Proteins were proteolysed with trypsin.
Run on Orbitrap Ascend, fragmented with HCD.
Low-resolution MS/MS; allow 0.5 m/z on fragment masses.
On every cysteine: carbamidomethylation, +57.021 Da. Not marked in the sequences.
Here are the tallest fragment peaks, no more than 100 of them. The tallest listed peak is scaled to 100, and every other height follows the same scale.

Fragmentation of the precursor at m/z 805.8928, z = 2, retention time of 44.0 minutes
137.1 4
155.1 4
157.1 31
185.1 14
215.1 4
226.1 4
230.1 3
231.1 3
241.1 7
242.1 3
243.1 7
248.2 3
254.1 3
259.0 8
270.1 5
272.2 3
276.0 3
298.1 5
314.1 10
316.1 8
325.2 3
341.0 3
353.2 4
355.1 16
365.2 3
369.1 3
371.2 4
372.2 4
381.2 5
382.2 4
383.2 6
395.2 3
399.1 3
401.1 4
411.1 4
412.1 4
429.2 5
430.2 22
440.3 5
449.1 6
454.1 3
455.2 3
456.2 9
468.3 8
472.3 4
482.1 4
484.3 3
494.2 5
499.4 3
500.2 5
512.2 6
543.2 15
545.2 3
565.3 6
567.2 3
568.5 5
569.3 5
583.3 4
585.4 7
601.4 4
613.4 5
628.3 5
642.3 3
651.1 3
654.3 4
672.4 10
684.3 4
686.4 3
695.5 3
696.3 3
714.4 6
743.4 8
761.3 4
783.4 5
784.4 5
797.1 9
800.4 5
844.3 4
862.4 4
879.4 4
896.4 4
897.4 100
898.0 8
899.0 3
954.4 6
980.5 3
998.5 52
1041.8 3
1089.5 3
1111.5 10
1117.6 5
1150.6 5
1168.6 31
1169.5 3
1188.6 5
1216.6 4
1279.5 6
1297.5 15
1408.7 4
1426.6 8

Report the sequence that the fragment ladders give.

Precursor record: m/z 805.8928 | charge 2+ | neutral mass 1609.771 Da.

y series read C-terminus first; origin at water plus a proton (19.018):
y ion 155.1: +136.1 = residues not identified by this step
y ion 270.1: +115.0 = D
y ion 430.2: +160.1 = C(+57.02)
y ion 543.2: +113.0 = L/I
y ion 672.4: +129.2 = E
y ion 800.4: +128.0 = K/Q
y ion 897.4: +97.0 = P
y ion 998.5: +101.1 = T
y ion 1111.5: +113.0 = L/I
y ion 1168.6: +57.1 = G
y ion 1297.5: +128.9 = E
y ion 1426.6: +129.1 = E
MH+ - last y ion: 184.2 = a gap that fits A + L/I, or P + S (order open)

From a start of one proton (1.007), the b ions read from the N-terminal end:
b2 185.1: +184.1 = a gap that fits A + L/I, or P + S (order open)
b3 314.1: +129.0 = E
b ion 500.2: +186.1 = a gap that fits W, or A + D, or E + G, or S + V (order open)
b ion 613.4: +113.2 = L/I
b ion 714.4: +101.0 = T

Putting the steps together: <184.1>EEGLTP(K/Q)ELCD<136.1>. This is not a full sequence. Mass does not tell L from I, so L stands for either.

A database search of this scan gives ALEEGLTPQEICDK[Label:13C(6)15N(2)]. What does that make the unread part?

184.1 = AL (calculated 184.121)
136.1 = K[Label:13C(6)15N(2)] (calculated 136.109)
Peptide mass: 1609.775 Da (calculated).

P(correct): 99%
Explained peaks: 155.1 (y1), 270.1 (y2), 430.2 (y3), 543.2 (y4), 672.4 (y5), 800.4 (y6), 897.4 (y7), 998.5 (y8), 1111.5 (y9), 1168.6 (y10), 1297.5 (y11), 1426.6 (y12), 185.1 (b2), 314.1 (b3), 500.2 (b5), 613.4 (b6), 714.4 (b7), 137.1 (y1-H2O), 654.3 (y5-H2O), 879.4 (y7-H2O), 980.5 (y8-H2O), 1150.6 (y10-H2O), 1279.5 (y11-H2O), 1408.7 (y12-H2O), 482.1 (b5-H2O), 696.3 (b7-H2O), 157.1 (a2), 472.3 (a5), 585.4 (a6), 797.1 (precursor-H2O^2), 1169.5 (y10+i)